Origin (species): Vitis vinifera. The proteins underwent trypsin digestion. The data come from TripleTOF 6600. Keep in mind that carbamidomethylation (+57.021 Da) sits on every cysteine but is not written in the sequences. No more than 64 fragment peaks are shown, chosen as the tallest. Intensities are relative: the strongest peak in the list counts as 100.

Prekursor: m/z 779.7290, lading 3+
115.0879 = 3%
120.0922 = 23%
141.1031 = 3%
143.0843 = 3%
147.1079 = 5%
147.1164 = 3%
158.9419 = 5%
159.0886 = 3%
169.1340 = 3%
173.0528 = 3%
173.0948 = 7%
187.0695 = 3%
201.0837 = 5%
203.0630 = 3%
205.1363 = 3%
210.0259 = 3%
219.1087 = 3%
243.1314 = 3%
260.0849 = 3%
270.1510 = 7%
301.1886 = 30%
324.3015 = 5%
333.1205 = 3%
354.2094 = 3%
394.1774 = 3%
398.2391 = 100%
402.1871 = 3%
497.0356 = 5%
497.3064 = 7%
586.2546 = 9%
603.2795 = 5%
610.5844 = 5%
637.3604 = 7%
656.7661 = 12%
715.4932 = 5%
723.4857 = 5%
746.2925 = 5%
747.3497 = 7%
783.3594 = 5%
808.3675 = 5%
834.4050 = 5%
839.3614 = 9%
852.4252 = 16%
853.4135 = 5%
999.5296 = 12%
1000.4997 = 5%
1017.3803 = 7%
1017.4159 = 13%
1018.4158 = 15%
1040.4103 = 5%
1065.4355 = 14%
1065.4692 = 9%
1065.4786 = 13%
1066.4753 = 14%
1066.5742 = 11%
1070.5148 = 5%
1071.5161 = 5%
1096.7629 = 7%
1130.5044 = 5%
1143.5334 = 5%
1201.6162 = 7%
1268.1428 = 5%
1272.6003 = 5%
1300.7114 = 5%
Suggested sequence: SAIDHLSQFADDGGAELIVPPGK (confidence 90%)
Modified residues: none
Chemical formula: C103H161N27O35
Precursor neutral mass: 2336.165 Da
Order not shown by the fragments: S1-Q8, F9-A10, D11-E16, P21-G22
Fragment annotation:
115.0879 = 3% = unassigned
120.0922 = 23% = unassigned
141.1031 = 3% = unassigned
143.0843 = 3% = unassigned
147.1079 = 5% = unassigned
147.1164 = 3% = y1
158.9419 = 5% = unassigned
159.0886 = 3% = unassigned
169.1340 = 3% = unassigned
173.0528 = 3% = unassigned
173.0948 = 7% = unassigned
187.0695 = 3% = unassigned
201.0837 = 5% = unassigned
203.0630 = 3% = unassigned
205.1363 = 3% = unassigned
210.0259 = 3% = unassigned
219.1087 = 3% = unassigned
243.1314 = 3% = unassigned
260.0849 = 3% = unassigned
270.1510 = 7% = unassigned
301.1886 = 30% = y3
324.3015 = 5% = unassigned
333.1205 = 3% = unassigned
354.2094 = 3% = unassigned
394.1774 = 3% = unassigned
398.2391 = 100% = y4
402.1871 = 3% = unassigned
497.0356 = 5% = unassigned
497.3064 = 7% = y5
586.2546 = 9% = unassigned
603.2795 = 5% = unassigned
610.5844 = 5% = unassigned
637.3604 = 7% = unassigned
656.7661 = 12% = unassigned
715.4932 = 5% = unassigned
723.4857 = 5% = y7
746.2925 = 5% = unassigned
747.3497 = 7% = unassigned
783.3594 = 5% = unassigned
808.3675 = 5% = unassigned
834.4050 = 5% = b8-H2O
839.3614 = 9% = unassigned
852.4252 = 16% = b8
853.4135 = 5% = unassigned
999.5296 = 12% = unassigned
1000.4997 = 5% = unassigned
1017.3803 = 7% = unassigned
1017.4159 = 13% = unassigned
1018.4158 = 15% = unassigned
1040.4103 = 5% = unassigned
1065.4355 = 14% = unassigned
1065.4692 = 9% = unassigned
1065.4786 = 13% = unassigned
1066.4753 = 14% = unassigned
1066.5742 = 11% = unassigned
1070.5148 = 5% = b10
1071.5161 = 5% = b10 isotope
1096.7629 = 7% = unassigned
1130.5044 = 5% = unassigned
1143.5334 = 5% = unassigned
1201.6162 = 7% = unassigned
1268.1428 = 5% = unassigned
1272.6003 = 5% = unassigned
1300.7114 = 5% = unassigned